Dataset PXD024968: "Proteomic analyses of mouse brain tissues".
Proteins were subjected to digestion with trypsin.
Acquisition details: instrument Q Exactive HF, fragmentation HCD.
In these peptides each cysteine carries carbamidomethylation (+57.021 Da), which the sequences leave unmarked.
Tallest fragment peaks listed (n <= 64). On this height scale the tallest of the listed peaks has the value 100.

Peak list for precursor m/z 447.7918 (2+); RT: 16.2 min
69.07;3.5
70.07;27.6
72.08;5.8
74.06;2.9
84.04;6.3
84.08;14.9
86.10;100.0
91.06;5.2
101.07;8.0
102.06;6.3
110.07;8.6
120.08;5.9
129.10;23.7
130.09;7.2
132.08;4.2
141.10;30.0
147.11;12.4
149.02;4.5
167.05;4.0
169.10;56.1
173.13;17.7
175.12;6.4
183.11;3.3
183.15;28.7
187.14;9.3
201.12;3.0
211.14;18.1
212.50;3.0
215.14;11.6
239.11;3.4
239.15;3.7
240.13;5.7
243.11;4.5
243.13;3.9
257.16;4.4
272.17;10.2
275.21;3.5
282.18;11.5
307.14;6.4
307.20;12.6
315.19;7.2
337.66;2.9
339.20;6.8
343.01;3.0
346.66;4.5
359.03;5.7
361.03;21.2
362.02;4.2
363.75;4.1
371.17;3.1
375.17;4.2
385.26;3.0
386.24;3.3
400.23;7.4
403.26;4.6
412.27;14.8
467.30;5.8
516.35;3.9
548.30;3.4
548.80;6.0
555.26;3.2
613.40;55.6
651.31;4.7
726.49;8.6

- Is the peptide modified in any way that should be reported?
  Negative.

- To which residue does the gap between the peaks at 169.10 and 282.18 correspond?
  The residue matching the gap of 113.08 is leucine or isoleucine (L/I), residue mass 113.08.

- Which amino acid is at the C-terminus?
  Lysine, written K.

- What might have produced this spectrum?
  APLPIQKK (0.99)

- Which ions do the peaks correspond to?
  {"70.07": "imm P", "84.04": "imm Q-NH3", "84.08": "imm K-NH3", "86.10": "imm L/I", "101.07": "imm Q", "129.10": "y1-H2O", "130.09": "y1-NH3", "141.10": "a2", "147.11": "y1", "169.10": "b2", "183.15": "PL-CO internal", "211.14": "PL internal", "257.16": "QK internal", "275.21": "y2", "282.18": "b3", "307.20": "y5(2+)", "339.20": "PIQ internal", "363.75": "y6(2+)", "385.26": "y3-H2O", "386.24": "y3-NH3", "403.26": "y3", "412.27": "y7(2+)", "467.30": "PIQK internal", "516.35": "y4", "613.40": "y5", "726.49": "y6"}